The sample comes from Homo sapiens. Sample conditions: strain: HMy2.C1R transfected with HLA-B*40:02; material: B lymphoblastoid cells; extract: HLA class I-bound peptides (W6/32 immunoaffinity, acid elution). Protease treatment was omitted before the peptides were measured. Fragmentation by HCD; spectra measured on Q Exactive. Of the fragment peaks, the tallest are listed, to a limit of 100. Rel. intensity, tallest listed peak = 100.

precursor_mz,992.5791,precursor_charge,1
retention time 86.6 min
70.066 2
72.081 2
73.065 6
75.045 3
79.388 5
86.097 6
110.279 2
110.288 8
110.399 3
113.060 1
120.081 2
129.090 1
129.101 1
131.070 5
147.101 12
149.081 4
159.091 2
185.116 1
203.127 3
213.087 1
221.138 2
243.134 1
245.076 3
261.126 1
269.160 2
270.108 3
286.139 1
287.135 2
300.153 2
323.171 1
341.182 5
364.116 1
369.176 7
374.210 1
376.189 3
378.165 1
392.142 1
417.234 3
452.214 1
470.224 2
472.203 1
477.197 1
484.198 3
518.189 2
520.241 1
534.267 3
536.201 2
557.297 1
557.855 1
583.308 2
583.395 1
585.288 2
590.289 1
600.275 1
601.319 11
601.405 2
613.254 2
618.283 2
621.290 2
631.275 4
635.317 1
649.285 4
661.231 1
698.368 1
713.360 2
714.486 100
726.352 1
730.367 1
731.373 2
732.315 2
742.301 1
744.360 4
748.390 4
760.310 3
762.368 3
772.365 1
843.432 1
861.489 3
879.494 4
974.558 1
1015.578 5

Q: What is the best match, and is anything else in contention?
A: {"YDVRTILL": "98%"}

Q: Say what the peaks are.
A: 72.081: V immonium; 86.097: L/I immonium; 378.165: b3; 534.267: b4; 618.283: b5-NH3; 635.317: b5; 714.486: y6; 731.373: b6-NH3; 748.390: b6; 861.489: b7; 974.558: prec-H2O

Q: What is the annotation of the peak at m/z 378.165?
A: m/z 378.165, ion b3, the first 3 residues (YDV), charge 1+.

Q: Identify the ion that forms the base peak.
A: The ion observed at m/z 714.486 is y6. It represents the last 6 residues (VRTILL), charge 1+.

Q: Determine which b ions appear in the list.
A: b3, b4, b5, b6 and b7.